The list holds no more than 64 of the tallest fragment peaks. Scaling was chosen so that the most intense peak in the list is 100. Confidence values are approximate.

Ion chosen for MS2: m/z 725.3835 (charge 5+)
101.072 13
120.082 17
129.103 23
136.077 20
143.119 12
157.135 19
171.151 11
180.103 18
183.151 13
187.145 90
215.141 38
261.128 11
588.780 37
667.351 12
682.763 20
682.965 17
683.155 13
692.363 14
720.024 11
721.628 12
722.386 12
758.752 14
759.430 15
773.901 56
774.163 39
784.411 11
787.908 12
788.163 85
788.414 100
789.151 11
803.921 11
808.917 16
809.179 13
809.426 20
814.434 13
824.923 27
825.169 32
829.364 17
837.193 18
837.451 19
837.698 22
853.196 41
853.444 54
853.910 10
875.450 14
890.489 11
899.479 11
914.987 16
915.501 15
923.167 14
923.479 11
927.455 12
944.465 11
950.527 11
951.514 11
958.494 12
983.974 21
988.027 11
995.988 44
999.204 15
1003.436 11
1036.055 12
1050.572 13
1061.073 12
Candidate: TILM[Oxidation]GPPGAGKGTQAAVLVDRFHIPHISTGDM[Oxidation]FR (60%)
Observed mass: 3621.881 Da
Peak labels: [(101.072, "Q immonium"), (120.082, "F immonium"), (187.145, "a2"), (215.141, "b2"), (588.780, "y10++"), (809.426, "y21+++"), (829.364, "y7")]

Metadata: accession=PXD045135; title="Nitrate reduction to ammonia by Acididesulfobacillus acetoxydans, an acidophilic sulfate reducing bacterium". Species of origin: Acididesulfobacillus acetoxydans. Sample conditions: strain: DSM 29876; material: cells; medium: anoxic basal medium with glycerol and yeast extract; time: mid-exponential phase; treatment: sulfate as electron acceptor (20 mM sulfate). The sample was digested using trypsin. For these measurements the instrument was Orbitrap Exploris 480 and fragmentation was done by HCD.